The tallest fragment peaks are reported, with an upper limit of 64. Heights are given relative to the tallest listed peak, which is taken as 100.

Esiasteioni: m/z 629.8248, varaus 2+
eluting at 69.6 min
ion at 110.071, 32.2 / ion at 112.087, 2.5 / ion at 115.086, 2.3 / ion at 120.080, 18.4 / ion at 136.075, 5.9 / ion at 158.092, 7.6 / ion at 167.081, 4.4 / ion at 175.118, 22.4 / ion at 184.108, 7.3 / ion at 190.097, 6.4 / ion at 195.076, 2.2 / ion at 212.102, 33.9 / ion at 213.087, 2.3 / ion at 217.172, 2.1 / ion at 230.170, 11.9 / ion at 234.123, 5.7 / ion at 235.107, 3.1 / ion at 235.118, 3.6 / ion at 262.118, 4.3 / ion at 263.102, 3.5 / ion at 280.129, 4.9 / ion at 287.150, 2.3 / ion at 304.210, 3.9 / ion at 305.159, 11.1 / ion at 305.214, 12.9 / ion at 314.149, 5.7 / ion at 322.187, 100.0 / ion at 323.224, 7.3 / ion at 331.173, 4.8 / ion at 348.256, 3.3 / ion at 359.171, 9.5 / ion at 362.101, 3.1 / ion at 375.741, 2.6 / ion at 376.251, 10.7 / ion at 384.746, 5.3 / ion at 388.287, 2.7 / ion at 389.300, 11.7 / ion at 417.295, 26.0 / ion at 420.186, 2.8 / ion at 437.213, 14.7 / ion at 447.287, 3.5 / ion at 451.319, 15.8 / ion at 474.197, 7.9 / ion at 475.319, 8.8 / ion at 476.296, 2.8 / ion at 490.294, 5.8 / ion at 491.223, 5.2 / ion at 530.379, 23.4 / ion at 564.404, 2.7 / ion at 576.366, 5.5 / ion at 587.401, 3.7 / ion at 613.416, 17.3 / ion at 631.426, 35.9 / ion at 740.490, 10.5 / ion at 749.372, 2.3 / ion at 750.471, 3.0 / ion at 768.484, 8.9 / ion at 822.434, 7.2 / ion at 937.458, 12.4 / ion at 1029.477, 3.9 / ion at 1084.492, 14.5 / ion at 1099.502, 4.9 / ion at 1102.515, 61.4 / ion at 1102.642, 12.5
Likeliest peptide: (tmtpro)-AVTMDDFR (confidence 99%)
Chemical formula: C48[13C]7H88N12[15N]2O17S
Error: +0.2 ppm
Intensity explained: 34%
Backbone bonds with an ion: 6 of 7
Precursor neutral mass: 1257.635 Da
Stretches of unproven order: M4-D5
Matched peaks: {"112.087": "R-NH3 immonium", "120.080": "F immonium", "158.092": "y1-NH3", "175.118": "y1", "305.159": "y2-NH3", "305.214": "whole tag", "322.187": "y2", "348.256": "a1", "362.101": "internal MDD", "376.251": "b1", "420.186": "y3-NH3", "437.213": "y3", "475.319": "b2", "576.366": "b3", "822.434": "b5", "937.458": "b6"}

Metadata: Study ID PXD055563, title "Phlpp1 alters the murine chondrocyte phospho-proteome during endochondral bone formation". The sample comes from Mus musculus. Recorded for this sample: material: chondrocytes; extract: total protein (unenriched); fraction: 11. Cleavage enzyme: trypsin. Spectra from Orbitrap Fusion Lumos.